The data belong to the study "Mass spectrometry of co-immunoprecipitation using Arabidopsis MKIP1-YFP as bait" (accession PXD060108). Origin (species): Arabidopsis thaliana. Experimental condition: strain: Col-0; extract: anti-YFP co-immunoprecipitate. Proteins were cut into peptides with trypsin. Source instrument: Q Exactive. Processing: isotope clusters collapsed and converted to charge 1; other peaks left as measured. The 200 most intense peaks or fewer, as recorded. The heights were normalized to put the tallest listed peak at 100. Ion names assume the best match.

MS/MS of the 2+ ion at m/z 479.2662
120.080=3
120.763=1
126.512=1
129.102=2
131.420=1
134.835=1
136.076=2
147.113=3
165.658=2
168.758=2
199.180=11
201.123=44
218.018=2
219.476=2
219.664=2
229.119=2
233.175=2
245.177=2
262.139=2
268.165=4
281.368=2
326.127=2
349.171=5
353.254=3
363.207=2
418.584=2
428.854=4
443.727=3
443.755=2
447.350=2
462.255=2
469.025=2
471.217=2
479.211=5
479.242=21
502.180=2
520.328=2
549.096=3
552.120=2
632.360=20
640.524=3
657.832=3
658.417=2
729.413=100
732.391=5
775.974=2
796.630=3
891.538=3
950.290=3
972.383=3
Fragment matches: 729.413 = y7; 201.123 = a2; 632.360 = y6; 349.171 = y3; 268.165 = int LPG; 147.113 = y1; 462.255 = y4; 229.119 = b2; 129.102 = y1-H2O; 262.139 = y2
Candidate sequences:
1) DLPGLISDK, high
Mods: none
Chemical formula: C42H72N10O15
Explained intensity: 60%
Cleavages seen: 6 of 8
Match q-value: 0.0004
Order taken from the database: D1-L2, G4-L5